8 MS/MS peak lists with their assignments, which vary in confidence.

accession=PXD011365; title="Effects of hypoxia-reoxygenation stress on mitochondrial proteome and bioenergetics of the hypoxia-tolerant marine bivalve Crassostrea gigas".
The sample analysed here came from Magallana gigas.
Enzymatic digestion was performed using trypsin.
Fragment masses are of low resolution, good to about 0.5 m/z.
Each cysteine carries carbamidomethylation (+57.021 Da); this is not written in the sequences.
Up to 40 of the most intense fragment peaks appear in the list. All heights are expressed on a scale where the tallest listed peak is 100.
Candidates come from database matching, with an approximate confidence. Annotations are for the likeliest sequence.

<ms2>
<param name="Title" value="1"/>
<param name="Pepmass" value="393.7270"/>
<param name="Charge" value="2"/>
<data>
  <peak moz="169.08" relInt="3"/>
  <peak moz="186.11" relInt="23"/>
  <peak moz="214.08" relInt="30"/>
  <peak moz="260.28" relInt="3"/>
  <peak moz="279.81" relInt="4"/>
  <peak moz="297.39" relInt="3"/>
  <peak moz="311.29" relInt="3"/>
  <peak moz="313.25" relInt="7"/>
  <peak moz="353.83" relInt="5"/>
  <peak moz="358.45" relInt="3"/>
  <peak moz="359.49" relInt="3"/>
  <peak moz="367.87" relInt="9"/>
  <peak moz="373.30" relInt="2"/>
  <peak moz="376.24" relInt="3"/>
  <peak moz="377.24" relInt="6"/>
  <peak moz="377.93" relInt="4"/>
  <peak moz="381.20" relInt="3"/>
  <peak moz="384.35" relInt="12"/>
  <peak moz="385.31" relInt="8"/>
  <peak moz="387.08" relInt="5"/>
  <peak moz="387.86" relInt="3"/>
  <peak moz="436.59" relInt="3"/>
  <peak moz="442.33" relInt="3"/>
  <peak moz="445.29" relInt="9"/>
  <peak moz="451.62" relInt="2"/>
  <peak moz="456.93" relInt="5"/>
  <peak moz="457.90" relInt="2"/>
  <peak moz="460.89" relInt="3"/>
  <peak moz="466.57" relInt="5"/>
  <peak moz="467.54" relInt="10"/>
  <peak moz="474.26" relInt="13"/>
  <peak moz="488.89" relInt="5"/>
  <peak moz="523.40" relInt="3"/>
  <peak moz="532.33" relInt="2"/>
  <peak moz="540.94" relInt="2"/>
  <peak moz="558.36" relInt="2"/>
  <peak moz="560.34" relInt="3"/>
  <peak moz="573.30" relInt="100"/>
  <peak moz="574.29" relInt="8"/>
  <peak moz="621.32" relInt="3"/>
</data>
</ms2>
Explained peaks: nothing assigned
Assignment: unknown

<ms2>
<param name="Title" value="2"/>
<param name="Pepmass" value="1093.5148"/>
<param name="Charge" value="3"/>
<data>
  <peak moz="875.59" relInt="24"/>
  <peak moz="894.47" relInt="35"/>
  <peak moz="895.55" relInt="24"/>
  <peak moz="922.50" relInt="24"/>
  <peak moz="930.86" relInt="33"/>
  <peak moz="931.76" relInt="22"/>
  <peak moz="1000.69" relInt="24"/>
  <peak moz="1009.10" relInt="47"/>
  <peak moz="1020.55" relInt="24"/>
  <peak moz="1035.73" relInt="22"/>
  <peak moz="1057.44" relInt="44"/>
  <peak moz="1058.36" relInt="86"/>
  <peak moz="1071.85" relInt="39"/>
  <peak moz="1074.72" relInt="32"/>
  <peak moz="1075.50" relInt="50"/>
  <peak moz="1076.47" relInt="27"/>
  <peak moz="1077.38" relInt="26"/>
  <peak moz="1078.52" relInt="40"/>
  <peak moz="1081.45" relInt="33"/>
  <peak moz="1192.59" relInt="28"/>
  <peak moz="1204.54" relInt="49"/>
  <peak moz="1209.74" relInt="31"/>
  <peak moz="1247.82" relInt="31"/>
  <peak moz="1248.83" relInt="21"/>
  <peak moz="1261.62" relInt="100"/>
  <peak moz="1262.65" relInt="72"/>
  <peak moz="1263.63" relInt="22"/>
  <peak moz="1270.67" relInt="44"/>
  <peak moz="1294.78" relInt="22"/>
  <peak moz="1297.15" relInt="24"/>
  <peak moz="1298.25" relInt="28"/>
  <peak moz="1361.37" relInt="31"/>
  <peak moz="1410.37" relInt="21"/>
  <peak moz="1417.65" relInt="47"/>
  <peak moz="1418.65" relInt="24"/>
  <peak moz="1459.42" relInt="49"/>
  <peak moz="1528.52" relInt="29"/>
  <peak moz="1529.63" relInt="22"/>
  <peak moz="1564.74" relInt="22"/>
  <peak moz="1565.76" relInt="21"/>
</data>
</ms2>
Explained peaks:
| m/z | ion |
|---|---|
| 894.47 | y8 |
| 1057.44 | y9 +Y |
| 1204.54 | y10 +F |
| 1261.62 | y11 +G |
| 1417.65 | y13 +GV |
| 1564.74 | y14 +F |
| 875.59 | y16^2 +GQ |
| 1528.52 | b14 |
| 930.86 | b17^2 +GQF |
| 1009.10 | b19^2 +GV |
| 1192.59 | b22^2 +GFY |
| 1459.42 | b27^2 |
| 1270.67 | b24-18^2 |
| 895.55 | y8 13C |
| 1262.65 | y11 13C |
| 1418.65 | y13 13C |
| 1529.63 | b14 13C |
| 1565.76 | y14 13C |
Assignment: LGEAHSQTEM[Oxidation]SDLIGQFGVGFYSSFLVADR selected as M+1 (strong)
Molecular formula: C145H217N37O48S
Theoretical neutral mass: 3276.5397 Da
Explained intensity: 51%

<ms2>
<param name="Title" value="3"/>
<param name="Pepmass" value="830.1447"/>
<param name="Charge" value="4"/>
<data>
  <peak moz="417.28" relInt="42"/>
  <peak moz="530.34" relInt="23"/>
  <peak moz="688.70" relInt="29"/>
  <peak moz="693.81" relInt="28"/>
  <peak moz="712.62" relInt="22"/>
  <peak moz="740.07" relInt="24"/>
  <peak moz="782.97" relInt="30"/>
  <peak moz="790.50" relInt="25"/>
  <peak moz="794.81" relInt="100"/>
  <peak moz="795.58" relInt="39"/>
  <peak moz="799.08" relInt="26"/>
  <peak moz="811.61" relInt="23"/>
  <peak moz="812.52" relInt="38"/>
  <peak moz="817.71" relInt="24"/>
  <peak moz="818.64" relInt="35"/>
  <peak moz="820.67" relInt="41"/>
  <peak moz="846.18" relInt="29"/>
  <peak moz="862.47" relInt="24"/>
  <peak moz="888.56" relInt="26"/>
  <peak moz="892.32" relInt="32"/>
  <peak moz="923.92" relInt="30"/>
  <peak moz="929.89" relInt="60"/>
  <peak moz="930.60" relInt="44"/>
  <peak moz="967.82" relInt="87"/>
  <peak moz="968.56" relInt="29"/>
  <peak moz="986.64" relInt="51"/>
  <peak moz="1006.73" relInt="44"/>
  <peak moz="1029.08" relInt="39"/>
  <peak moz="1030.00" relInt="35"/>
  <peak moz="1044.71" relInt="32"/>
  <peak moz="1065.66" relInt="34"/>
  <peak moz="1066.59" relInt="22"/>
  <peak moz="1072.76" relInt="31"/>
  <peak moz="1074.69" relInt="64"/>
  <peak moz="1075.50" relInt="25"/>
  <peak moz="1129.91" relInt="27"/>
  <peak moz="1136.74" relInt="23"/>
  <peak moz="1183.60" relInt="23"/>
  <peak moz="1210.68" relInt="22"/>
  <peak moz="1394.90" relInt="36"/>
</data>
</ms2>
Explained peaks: nothing assigned
Assignment: unidentified

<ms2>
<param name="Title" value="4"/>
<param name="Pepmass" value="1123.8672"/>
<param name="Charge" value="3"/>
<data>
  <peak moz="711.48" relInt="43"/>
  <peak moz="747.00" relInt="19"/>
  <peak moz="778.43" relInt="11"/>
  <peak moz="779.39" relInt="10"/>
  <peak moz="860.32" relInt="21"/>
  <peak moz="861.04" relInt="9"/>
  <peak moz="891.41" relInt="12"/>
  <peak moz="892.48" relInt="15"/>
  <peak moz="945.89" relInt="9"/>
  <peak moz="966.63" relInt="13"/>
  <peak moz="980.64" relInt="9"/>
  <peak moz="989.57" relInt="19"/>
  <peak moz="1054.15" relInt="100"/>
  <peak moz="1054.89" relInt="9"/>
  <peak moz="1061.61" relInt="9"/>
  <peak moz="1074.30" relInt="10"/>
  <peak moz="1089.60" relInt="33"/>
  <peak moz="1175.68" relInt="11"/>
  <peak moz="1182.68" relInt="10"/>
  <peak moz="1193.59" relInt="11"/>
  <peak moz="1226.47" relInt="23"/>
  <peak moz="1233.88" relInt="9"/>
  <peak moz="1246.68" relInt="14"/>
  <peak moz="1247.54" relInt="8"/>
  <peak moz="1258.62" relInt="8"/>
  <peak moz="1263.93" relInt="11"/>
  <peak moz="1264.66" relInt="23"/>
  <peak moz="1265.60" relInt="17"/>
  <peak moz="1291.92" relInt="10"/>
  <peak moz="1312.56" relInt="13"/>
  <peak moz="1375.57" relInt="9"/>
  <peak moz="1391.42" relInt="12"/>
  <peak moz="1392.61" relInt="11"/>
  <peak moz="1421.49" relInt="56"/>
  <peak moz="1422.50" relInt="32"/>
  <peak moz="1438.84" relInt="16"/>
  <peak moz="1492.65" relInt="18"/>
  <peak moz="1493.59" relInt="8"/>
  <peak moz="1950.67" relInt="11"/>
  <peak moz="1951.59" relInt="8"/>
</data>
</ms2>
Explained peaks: nothing assigned
Assignment: none found

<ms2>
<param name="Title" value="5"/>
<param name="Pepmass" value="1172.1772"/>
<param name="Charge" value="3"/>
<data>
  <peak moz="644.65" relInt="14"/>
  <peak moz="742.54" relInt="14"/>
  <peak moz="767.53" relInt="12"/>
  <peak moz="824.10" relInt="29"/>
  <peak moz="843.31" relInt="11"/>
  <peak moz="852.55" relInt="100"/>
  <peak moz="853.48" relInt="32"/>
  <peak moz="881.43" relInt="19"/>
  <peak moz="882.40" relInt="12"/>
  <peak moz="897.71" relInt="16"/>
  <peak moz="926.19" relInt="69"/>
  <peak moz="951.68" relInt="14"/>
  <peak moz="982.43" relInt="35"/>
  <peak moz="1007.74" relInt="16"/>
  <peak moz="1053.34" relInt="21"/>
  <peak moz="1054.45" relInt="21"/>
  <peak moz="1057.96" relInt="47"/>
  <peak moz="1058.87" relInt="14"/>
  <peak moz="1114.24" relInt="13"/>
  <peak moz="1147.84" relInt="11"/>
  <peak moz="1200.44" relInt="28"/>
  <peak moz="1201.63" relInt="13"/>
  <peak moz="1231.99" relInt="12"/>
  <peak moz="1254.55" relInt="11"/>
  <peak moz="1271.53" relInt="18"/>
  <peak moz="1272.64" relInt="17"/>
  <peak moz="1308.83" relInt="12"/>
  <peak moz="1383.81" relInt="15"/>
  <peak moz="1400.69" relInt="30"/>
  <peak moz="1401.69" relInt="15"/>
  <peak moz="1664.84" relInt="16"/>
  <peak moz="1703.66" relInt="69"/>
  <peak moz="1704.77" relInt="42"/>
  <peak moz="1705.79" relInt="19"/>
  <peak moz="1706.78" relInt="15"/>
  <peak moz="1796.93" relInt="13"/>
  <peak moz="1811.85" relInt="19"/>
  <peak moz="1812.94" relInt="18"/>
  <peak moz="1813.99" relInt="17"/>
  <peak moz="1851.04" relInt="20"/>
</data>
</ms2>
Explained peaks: nothing assigned
Assignment: unidentified

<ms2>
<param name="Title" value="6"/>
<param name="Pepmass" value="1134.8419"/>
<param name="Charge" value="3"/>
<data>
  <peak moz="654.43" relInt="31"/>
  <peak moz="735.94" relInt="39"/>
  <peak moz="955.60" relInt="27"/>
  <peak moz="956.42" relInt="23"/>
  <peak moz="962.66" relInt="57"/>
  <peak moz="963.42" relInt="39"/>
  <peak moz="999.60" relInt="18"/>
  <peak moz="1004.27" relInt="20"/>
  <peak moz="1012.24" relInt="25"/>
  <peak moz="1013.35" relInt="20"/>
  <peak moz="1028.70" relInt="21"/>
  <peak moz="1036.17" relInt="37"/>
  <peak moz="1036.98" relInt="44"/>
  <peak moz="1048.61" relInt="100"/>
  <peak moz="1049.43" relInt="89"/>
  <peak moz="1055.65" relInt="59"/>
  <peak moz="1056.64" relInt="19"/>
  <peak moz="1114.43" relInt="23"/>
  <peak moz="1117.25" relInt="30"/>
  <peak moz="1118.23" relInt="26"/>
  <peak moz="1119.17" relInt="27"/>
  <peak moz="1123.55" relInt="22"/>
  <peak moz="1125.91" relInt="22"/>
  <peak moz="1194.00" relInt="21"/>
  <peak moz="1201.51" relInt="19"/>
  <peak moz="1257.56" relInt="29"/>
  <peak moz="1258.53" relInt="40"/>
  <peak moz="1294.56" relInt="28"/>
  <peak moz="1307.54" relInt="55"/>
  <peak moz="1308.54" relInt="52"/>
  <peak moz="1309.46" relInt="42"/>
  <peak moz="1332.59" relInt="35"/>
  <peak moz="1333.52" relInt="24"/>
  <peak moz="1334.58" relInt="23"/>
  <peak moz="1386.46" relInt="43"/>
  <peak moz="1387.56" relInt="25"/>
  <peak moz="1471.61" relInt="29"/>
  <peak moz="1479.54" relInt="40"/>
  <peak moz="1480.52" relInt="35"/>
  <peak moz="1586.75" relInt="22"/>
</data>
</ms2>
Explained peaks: nothing assigned
Assignment: unidentified

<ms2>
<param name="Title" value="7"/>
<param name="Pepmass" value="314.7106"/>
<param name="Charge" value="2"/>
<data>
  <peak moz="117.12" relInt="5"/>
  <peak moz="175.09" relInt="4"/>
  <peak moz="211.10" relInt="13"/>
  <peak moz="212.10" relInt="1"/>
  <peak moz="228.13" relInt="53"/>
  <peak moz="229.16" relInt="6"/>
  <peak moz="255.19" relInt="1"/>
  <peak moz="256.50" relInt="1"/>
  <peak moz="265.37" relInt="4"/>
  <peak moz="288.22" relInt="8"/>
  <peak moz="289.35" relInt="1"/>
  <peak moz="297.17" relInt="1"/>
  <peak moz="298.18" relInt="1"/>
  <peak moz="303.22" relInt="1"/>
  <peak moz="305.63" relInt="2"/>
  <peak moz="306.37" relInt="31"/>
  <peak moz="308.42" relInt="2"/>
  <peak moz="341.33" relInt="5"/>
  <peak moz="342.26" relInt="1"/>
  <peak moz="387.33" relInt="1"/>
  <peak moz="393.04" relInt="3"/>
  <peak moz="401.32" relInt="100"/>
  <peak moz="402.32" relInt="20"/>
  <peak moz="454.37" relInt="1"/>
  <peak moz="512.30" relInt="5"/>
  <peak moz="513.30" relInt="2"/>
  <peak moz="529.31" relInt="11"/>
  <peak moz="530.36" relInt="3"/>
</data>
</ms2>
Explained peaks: nothing assigned
Assignment: not identified

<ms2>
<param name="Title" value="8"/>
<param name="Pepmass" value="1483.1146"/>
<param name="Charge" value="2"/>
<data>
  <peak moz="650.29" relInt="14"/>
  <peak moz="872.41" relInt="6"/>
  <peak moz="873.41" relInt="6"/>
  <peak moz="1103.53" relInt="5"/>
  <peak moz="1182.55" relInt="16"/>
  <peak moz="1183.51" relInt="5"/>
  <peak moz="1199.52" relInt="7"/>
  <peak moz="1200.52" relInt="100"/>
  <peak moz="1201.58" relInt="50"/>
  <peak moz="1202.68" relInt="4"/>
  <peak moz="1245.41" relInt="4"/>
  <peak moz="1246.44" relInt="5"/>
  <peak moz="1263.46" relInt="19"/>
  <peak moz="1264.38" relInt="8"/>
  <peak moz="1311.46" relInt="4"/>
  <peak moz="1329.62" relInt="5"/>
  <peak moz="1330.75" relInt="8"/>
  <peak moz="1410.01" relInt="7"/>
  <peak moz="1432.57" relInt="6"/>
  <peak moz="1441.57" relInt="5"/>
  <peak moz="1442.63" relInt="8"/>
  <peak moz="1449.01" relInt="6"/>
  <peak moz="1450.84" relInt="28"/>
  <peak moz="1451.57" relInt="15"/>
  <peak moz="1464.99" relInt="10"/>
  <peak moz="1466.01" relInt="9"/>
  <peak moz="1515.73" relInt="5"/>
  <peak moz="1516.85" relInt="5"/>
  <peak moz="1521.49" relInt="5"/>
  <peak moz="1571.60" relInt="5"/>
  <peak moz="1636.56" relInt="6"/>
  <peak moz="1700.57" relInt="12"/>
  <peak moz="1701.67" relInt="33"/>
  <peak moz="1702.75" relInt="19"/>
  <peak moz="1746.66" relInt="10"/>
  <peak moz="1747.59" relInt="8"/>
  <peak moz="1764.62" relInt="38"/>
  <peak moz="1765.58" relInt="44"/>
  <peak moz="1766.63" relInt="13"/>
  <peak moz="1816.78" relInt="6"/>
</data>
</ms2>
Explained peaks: nothing assigned
Assignment: not identified